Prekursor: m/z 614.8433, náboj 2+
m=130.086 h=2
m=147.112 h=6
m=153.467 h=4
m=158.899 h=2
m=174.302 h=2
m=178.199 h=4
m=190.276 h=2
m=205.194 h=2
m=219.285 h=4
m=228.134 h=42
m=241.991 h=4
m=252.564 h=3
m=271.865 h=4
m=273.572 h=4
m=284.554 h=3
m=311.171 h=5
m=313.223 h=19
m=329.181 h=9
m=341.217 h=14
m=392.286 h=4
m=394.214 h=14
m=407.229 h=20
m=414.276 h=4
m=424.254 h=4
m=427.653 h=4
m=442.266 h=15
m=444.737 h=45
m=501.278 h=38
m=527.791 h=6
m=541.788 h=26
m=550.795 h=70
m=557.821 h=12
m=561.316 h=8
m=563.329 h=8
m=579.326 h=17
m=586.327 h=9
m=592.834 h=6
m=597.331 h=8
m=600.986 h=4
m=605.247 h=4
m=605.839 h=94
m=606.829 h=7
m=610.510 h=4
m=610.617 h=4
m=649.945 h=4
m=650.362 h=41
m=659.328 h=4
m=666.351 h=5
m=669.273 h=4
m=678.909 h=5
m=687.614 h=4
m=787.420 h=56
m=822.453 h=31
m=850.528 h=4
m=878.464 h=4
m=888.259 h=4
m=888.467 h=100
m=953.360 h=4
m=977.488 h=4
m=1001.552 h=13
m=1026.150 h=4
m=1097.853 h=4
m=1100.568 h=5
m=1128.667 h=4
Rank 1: GGLITHSRPYK
Chance of being right: 0.99
Runners-up: none
Modified residues: none
Error: -0.3 ppm
Explained intensity: 73%
Cleavages seen: 9 of 10
Order not shown by the fragments: P9-Y10
Assigned peaks: y(1)-NH3 = 130.09, y(1) = 147.11, b(3) = 228.13, a(4) = 313.22, b(4) = 341.22, y(6)²⁺ = 394.21, y(3) = 407.23, b(5)-H2O = 424.25, b(5) = 442.27, y(7)²⁺ = 444.74, y(8)²⁺ = 501.28, b(10)²⁺ = 541.79, y(9)²⁺ = 557.82, b(6)-H2O = 561.32, y(4) = 563.33, b(6) = 579.33, y(10)²⁺ = 586.33, parent-H2O²⁺ = 605.84, y(5) = 650.36, b(7) = 666.35, y(6) = 787.42, b(8) = 822.45, y(7) = 888.47, y(8) = 1001.55

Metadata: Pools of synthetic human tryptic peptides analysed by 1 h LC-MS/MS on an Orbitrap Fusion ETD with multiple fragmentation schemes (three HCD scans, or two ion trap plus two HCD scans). The sample: run type: standard. Which fragmentation method? HCD. Material: synthetic peptides.